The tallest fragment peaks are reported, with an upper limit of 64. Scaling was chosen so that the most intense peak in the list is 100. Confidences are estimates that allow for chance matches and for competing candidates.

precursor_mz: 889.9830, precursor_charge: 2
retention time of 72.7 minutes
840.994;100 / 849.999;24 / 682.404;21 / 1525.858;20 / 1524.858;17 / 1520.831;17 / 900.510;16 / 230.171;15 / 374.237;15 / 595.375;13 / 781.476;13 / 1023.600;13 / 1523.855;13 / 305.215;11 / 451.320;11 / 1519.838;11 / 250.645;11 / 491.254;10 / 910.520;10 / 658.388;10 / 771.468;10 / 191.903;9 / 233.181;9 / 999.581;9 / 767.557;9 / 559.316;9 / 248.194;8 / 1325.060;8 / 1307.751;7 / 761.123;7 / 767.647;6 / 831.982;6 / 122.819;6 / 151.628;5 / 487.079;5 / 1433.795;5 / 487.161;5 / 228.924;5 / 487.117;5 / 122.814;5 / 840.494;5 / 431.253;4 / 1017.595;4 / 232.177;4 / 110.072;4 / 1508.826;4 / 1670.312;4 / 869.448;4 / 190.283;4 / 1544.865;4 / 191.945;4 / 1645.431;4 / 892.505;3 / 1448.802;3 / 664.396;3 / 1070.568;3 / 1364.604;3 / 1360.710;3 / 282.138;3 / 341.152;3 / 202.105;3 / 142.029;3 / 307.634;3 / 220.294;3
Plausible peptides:
1. [+304.2071]-S[+79.9663]GQVLEVSGSK[+304.2071] [high]
Modifications: a TMTpro tag on the N-terminus, phosphorylation on S1 and a TMTpro tag on K11
Precursor mass error: +2.4 ppm
Share of listed intensity explained: 45%
Cleavages seen: 7 of 10
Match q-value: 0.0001
Taxon: Mus musculus
Observed mass: 1777.951 Da
Residues the ladder does not order: G2-V4, G9-S10
Peak identities: cleaved tag at 305.215, b2-H3PO4 at 431.253, y1 at 451.320, b3-H3PO4 at 559.316, y3 at 595.375, b4-H3PO4 at 658.388, y4-H2O at 664.396, y4 at 682.404, b5-H3PO4 at 771.468, y5 at 781.476, precursor-H3PO4²⁺ at 840.994, b5 at 869.448, y6-H2O at 892.505, b6-H3PO4 at 900.510, y6 at 910.520, b7-H3PO4 at 999.581, y7 at 1023.600, y10 at 1307.751

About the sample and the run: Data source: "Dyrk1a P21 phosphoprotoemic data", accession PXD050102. organism=Mus musculus. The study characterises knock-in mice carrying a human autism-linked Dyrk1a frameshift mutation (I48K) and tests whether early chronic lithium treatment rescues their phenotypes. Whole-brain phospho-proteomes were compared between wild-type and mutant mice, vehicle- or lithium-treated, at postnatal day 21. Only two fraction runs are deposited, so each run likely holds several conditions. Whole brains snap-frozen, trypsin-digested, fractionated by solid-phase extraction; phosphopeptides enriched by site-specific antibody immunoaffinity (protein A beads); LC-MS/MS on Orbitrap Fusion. The sample: material: whole brain; time: postnatal day 21; extract: phosphopeptide immunoaffinity enrichment. Enzyme: trypsin. Mass spectrometer Orbitrap Fusion, fragmentation HCD.